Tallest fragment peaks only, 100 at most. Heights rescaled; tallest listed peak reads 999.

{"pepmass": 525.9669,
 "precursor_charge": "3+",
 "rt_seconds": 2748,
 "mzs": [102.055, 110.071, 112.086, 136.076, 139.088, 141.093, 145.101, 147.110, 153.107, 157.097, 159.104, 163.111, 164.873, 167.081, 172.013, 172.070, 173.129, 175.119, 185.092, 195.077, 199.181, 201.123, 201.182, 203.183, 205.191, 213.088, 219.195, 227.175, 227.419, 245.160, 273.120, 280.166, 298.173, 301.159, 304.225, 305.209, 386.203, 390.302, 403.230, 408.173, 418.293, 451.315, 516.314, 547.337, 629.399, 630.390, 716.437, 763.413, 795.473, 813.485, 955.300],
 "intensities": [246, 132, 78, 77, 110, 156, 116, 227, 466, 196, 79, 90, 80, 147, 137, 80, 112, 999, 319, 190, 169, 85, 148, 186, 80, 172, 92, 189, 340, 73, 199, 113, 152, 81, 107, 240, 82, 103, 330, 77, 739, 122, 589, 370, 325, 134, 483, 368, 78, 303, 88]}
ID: [iTRAQ8plex]-LETDPSIIIDR
Chance of being right: 99%
Could also be: -
Calculated monoisotopic mass: 1574.8822 Da; Error: -2.1 ppm; Matched intensity: 63%; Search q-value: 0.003; Precursor neutral mass: 1574.879 Da; Order taken from the database: T3-D4, I9-D10
Peak labels: 175.119: y1 | 418.293: b1 | 516.314: y4 | 716.437: y6 | 547.337: b2 | 763.413: b4 | 403.230: y3 | 629.399: y5 | 185.092: int PS | 813.485: y7 | 102.055: imm(E) | 273.120: y2-NH3 | 157.097: int PS-CO | 227.175: int II | 213.088: int DP | 199.181: int II-CO | 167.081: int PS-H2O | 173.129: int SI-CO | 390.302: a1 | 201.123: int SI | 386.203: y3-NH3 | 112.086: imm(R-NH3) | 795.473: y7-H2O

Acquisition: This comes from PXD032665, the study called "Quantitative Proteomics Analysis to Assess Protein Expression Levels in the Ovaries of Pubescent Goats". The origin of the sample is Capra hircus. Experimental condition: strain: Anhui white goat; material: ovary; itraq mix: prepubertal and pubertal ovaries. Proteolytic enzyme: trypsin. The peptides were measured on Q Exactive HF.